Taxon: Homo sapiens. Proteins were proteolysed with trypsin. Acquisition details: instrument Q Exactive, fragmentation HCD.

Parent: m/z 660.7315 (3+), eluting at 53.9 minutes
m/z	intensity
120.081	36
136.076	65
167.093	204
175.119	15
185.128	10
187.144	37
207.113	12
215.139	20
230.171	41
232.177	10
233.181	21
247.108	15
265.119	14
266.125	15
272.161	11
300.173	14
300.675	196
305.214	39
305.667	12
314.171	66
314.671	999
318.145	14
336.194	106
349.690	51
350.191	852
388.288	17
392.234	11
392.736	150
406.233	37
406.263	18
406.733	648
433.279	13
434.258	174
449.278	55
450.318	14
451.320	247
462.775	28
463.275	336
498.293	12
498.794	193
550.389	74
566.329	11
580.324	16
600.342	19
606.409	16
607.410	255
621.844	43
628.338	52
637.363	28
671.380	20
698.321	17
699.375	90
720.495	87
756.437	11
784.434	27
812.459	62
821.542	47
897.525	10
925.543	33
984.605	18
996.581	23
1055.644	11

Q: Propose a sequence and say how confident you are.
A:
1) [+304.2071]-EH[+57.0215]ALLAYTLGVK[+304.2071]: fairly confident

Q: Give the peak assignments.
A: imm(Y) (136.08), internal AL (185.13), internal TL-CO (187.14), internal TL (215.14), internal YT-H2O (247.11), internal YT (265.12), internal H[+57.0215]A (266.13), internal TLG (272.16), cleaved tag (305.21), b2-H2O++ (305.67), b2++ (314.67), b3++ (350.19), a1 (406.26), b4++ (406.73), b1 (434.26), y1 (451.32), b5++ (463.28), b6++ (498.79), y2 (550.39), b7++ (580.32), a2 (600.34), y3 (607.41), b8-H2O++ (621.84), b2 (628.34), a3 (671.38), b3 (699.38), y4 (720.50), b11-H2O++ (756.44), b4 (812.46), y5 (821.54), b5 (925.54), y6 (984.61), b6 (996.58), y7 (1055.64)

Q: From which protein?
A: Elongation factor 1-alpha 1 (EEF1A1, P68104), residues 135 to 146; it is shared, with other genes numbering 2.